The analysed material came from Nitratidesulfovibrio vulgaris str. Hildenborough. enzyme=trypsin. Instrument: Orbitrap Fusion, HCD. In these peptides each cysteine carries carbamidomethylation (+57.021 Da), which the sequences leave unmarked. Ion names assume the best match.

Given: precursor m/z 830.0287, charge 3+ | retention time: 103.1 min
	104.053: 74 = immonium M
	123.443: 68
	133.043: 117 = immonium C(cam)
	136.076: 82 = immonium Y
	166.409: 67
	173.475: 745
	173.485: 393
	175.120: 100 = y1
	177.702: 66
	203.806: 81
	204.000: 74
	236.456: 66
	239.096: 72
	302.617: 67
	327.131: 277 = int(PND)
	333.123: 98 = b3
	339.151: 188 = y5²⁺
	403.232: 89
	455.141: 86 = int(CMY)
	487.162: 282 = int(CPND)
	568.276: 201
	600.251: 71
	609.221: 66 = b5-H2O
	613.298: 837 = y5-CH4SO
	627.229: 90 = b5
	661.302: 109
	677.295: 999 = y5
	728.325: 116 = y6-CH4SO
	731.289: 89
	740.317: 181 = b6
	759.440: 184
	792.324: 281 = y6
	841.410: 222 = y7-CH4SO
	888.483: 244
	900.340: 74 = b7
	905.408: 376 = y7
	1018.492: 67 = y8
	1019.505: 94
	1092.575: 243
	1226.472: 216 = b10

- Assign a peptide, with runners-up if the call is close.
  TACMYICPNDLMILDPEEM(+15.99)R (99%)